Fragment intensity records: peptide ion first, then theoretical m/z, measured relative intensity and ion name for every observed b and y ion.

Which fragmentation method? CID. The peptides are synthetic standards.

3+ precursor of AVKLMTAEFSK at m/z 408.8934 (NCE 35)
147.113 50 y1
171.113 220 b2
234.145 110 y2
255.632 30 y4²⁺
272.170 50 b5²⁺
291.150 110 y5²⁺
299.208 30 b3
322.694 170 b6²⁺
341.674 240 y6²⁺
358.212 160 b7²⁺
381.213 340 y3
412.292 10 b4
422.733 30 b8²⁺
463.736 20 y8²⁺
496.268 30 b9²⁺
510.256 440 y4
527.784 999 y9²⁺
539.784 50 b10²⁺
543.332 130 b5
577.318 140 y10²⁺
581.293 310 y5
644.380 100 b6
682.341 140 y6
715.417 40 b7

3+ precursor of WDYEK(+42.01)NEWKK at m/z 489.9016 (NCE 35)
147.113 20 y1
231.147 50 y3²⁺
275.208 30 y2
302.114 130 b2
352.690 80 y5²⁺
382.666 10 b5²⁺
437.743 350 y6²⁺
439.688 20 b6²⁺
461.287 100 y3
465.177 20 b3
502.264 250 y7²⁺
583.796 949 y8²⁺
590.330 20 y4
594.219 40 b4
641.309 999 y9²⁺
661.296 260 b9²⁺
704.373 30 y5
1007.411 20 b7

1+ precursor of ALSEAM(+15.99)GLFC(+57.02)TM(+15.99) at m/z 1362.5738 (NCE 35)
401.203 20 b4
427.132 80 y3
472.240 70 b5
574.200 250 y4
619.276 60 b6
676.297 120 b7
687.284 120 y5
744.305 529 y6
789.381 589 b8
891.341 589 y7
936.450 999 b9
962.378 420 y8
1091.421 70 y9
1096.480 460 b10
1178.453 500 y10
1197.528 559 b11
1291.537 30 y11

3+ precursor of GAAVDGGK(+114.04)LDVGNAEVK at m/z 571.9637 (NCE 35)
200.103 100 b3
246.181 30 y2
299.171 160 b4
358.701 50 y7²⁺
375.224 10 y3
385.693 20 b8²⁺
414.198 110 b5
416.214 90 y8²⁺
442.235 80 b9²⁺
446.261 30 y4
471.220 70 b6
472.756 100 y9²⁺
499.749 330 b10²⁺
528.241 70 b7
549.283 529 b11²⁺
560.304 220 y5
593.825 40 y10²⁺
617.325 589 y6
622.336 90 y11²⁺
634.815 20 b13²⁺
650.846 440 y12²⁺
670.334 30 b14²⁺
708.360 999 y13²⁺
716.394 170 y7
734.855 20 b15²⁺
757.894 410 y14²⁺
770.379 60 b8
784.389 130 b16²⁺
793.413 559 y15²⁺
828.931 10 y16²⁺
831.421 130 y8
883.463 70 b9
944.505 20 y9
998.490 70 b10

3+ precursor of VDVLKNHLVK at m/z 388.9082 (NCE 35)
147.113 30 y1
215.103 120 b2
246.181 20 y2
248.666 20 y4²⁺
314.171 30 b3
359.265 20 y3
369.735 300 y6²⁺
403.730 10 b7²⁺
426.277 140 y7²⁺
427.255 70 b4
460.272 20 b8²⁺
475.811 569 y8²⁺
496.324 50 y4
509.806 20 b9²⁺
533.324 999 y9²⁺
555.350 10 b5
738.462 30 y6
919.536 10 b8

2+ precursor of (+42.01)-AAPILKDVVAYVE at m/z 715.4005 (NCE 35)
247.129 120 y2
395.229 10 b4
410.192 60 y3
475.289 50 b9²⁺
481.229 100 y4
508.313 10 b5
510.808 340 b10²⁺
580.298 50 y5
592.340 859 b11²⁺
623.358 60 y11²⁺
641.874 999 b12²⁺
658.877 30 y12²⁺
850.503 50 b8
949.572 200 b9
1020.609 280 b10
1183.672 410 b11